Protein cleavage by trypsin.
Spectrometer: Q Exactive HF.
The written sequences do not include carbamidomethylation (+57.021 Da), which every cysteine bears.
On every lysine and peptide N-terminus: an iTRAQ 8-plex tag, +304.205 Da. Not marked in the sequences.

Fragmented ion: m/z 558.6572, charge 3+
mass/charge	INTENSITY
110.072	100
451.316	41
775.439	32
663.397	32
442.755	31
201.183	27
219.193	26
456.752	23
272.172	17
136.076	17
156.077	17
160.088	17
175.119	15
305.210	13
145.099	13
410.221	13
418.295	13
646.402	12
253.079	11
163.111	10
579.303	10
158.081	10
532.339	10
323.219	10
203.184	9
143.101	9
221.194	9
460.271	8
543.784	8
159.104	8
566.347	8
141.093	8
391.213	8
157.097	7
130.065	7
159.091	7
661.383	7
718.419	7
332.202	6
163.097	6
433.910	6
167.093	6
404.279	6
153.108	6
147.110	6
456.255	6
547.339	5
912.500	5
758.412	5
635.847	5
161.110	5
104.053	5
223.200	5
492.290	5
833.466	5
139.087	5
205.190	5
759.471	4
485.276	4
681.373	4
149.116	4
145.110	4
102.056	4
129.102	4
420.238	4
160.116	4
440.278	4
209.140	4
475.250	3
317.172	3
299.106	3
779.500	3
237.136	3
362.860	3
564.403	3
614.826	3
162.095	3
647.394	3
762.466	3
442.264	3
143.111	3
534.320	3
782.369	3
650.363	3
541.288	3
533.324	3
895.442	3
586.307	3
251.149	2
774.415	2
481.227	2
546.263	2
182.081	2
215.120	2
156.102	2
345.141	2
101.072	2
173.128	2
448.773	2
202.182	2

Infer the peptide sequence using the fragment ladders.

The neutral mass of the precursor (m/z 558.6572, 3+) is 1672.950 Da.

Here is the y series, read from the C-terminus and starting from water plus a proton (19.018):
y1 451.316: +432.298 = K(+304.21)
y2 566.347: +115.031 = D
y3 663.397: +97.050 = P
y4 762.466: +99.069 = V
Delta (MH+ - last y): 911.49 = an unassigned stretch

In the b series, reading runs from the N-terminus and begins at a proton (1.007):
b1 418.295: +417.288 = L/I with the terminal +304.21
b2 532.339: +114.044 = N
b3 718.419: +186.080 = W
b4 775.439: +57.020 = G
b5 912.500: +137.061 = H

Matched peptide: LNWGHVPDK. Calculated mass: 1672.951 Da. Note that the steps do not separate L from I.

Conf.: 0.99
Peak assignments: 451.32 = y1; 566.35 = y2; 663.40 = y3; 332.20 = y3++; 762.47 = y4; 418.30 = b1; 532.34 = b2; 718.42 = b3; 775.44 = b4; 912.50 = b5; 456.75 = b5++; 758.41 = b4-NH3; 110.07 = Imm-H; 159.09 = Imm-W; 305.21 = whole tag